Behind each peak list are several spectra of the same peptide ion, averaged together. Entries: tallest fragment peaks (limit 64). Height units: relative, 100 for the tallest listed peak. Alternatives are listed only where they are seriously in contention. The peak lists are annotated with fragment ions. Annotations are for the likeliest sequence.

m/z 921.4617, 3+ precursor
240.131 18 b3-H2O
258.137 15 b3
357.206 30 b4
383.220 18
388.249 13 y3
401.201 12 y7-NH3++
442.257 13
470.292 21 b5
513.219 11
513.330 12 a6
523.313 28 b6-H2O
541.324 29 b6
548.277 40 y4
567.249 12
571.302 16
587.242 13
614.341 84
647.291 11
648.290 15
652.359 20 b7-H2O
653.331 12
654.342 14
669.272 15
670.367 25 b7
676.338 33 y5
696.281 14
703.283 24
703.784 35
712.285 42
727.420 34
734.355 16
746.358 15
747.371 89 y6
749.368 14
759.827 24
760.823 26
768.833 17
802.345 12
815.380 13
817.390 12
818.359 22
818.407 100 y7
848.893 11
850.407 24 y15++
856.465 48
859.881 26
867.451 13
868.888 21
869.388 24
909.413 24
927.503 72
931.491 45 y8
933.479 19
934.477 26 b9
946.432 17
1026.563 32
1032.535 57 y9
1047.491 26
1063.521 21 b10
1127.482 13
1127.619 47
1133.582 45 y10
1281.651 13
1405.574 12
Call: GTVVLAEYTEFTGNFTTIAAQC[Carbamidomethyl]LQK
Est. probability: 99%
Chemical formula: C123H192N30O40S; Theoretical neutral mass: 2761.3633 Da; Share of listed intensity explained: 42%; Order not shown by the fragments: G1-V3, Y8-T9, F11-F15, L23-K25

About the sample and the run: The sample was sourced from Zea mays. Tandem mass spectra were obtained by CID.